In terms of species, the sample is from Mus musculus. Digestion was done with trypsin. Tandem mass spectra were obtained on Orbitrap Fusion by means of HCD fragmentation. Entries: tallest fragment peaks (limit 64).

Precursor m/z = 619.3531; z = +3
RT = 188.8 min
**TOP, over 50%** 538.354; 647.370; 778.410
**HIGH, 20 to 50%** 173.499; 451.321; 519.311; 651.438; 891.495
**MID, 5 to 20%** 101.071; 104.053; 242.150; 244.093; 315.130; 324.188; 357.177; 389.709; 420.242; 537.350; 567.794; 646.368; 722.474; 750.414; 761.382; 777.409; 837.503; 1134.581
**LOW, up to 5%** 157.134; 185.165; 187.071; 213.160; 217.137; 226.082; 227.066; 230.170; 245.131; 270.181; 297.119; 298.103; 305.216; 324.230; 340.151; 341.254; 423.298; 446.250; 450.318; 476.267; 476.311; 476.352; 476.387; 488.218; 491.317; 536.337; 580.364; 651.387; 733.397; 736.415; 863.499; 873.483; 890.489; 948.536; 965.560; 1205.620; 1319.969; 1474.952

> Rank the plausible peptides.
[+304.2071]-DVQMLQDAISK[+304.2071] - 0.99

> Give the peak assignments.
101.071 → imm. Q
104.053 → imm. M
187.071 → int. DA
217.137 → int. ML-CO
242.150 → int. LQ
244.093 → int. QD
245.131 → int. ML
305.216 → cleaved tag
315.130 → int. QDA
357.177 → int. LQD
420.242 → b1
451.321 → y1
488.218 → int. MLQD
491.317 → a2
519.311 → b2
538.354 → y2
647.370 → b3
651.438 → y3
722.474 → y4
750.414 → a4
761.382 → b4-NH3
778.410 → b4
837.503 → y5
863.499 → a5
873.483 → b5-H2O
891.495 → b5
948.536 → y6-NH3
965.560 → y6
1134.581 → b7
1205.620 → b8